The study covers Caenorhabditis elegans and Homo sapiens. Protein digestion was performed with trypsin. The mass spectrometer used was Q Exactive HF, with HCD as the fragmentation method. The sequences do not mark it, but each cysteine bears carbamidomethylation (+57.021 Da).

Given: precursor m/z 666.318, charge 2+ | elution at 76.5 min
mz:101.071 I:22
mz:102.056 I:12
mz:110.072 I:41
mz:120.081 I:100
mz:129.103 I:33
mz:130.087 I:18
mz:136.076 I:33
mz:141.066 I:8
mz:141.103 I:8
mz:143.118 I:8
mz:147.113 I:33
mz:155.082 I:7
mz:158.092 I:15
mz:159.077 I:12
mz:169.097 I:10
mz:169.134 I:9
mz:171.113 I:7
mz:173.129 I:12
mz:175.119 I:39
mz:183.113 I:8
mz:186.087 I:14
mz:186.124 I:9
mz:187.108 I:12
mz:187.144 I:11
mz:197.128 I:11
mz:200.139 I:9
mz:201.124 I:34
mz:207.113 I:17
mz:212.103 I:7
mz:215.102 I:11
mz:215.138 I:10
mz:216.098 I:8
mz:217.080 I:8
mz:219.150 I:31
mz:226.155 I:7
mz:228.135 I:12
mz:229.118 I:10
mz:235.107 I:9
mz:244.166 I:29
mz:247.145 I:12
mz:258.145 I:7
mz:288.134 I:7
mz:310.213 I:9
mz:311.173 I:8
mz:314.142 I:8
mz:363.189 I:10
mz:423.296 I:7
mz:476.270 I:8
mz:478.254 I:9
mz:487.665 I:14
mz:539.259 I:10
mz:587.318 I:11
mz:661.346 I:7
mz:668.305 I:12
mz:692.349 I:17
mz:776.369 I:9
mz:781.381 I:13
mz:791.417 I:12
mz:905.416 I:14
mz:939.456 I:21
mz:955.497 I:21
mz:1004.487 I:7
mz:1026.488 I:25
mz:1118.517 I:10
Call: ASFSGTLENYSR
ID confidence: 99%
Chemical formula: C57H86N16O21; Intensity explained: 31%; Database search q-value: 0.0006; Neutral mass: 1330.621 Da
Peak labels:
mz,ion
102.056,Imm-E
120.081,Imm-F
136.076,Imm-Y
141.066,b2-H2O
158.092,y1-NH3
159.077,b2
175.119,y1
288.134,b3-H2O
539.259,y4
668.305,y5
781.381,y6
939.456,y8
1026.488,y9
Another precursor seems to contribute: ITNVEDCVLNR/2 at m/z 666.83, with b2 215.138, y5 661.346, y6 776.369, y7 905.416, y8 1004.487